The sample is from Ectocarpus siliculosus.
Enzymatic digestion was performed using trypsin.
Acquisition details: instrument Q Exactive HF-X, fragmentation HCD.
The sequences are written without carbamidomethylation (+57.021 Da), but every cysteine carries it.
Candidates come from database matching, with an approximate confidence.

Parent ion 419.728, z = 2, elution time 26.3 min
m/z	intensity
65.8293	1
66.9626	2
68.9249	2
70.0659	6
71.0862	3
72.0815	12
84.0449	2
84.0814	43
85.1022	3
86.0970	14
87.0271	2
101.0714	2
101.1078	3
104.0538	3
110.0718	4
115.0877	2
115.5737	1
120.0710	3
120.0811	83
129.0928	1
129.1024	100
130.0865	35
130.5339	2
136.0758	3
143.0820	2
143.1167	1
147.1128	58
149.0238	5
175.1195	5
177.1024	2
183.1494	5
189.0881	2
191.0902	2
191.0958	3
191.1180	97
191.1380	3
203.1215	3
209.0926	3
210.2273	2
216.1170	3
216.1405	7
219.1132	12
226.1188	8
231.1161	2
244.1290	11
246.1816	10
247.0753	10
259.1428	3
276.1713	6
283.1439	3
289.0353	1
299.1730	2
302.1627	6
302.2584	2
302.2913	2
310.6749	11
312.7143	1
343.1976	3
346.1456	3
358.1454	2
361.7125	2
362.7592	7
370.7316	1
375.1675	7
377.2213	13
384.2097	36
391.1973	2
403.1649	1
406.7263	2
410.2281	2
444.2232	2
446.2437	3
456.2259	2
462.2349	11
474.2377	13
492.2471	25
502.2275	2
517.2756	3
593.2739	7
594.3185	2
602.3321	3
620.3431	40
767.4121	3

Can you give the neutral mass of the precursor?
Applying (m/z − 1.00728) × 2 yields 837.441 Da.

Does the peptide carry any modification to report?
None.

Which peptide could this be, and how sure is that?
{"AFKDMVK": "confident"}

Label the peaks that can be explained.
immonium V 72.0815
immonium K-NH3 84.0814
immonium K 101.1078
immonium M 104.0538
immonium F 120.0811
y1-H2O 129.1024
y1-NH3 130.0865
y1 147.1128
a2 191.1180
int MV-CO 203.1215
b2 219.1132
int MV 231.1161
int KD 244.1290
y2 246.1816
int DM 247.0753
int FK 276.1713
y5-NH3^2 302.1627
y5^2 310.6749
int DMV 346.1456
int KDM 375.1675
y3 377.2213
y6^2 384.2097
int FKD 391.1973
b4-H2O 444.2232
b4 462.2349
y4-H2O 474.2377
y4 492.2471
b5 593.2739
y5-H2O 602.3321
y5 620.3431
y6 767.4121